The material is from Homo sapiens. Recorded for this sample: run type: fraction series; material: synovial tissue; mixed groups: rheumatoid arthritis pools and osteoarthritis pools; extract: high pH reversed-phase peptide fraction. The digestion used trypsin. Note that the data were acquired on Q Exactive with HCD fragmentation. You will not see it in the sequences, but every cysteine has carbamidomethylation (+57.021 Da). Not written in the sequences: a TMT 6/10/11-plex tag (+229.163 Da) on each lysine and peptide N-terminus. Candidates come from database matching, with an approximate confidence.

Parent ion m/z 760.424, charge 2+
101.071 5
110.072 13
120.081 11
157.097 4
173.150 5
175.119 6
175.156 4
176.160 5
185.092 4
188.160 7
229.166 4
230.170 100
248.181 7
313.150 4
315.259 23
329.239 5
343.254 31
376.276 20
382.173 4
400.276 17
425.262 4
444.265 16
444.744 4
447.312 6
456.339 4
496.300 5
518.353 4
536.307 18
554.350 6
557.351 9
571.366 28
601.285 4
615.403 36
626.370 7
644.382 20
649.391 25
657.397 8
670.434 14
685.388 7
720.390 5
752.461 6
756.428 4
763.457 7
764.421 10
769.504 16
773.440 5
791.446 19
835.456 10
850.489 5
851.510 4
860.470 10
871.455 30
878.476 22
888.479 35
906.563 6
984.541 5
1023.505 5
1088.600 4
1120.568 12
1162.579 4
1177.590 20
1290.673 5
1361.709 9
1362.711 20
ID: LGPGMADICK (prob. 99%)
Modified residues: only the fixed ones
Calculated mass: 1518.8304 Da
Bond coverage: 8 of 9
Precursor neutral mass: 1518.833 Da
Residues the ladder does not order: P3-G4
Fragment assignments: 230.170 whole tag, 315.259 a(1), 343.254 b(1), 376.276 y(1), 400.276 b(2), 536.307 y(2), 554.350 b(4), 649.391 y(3), 657.397 a(5), 685.388 b(5), 756.428 b(6), 764.421 y(4), 835.456 y(5), 871.455 b(7), 984.541 b(8), 1120.568 y(8), 1177.590 y(9)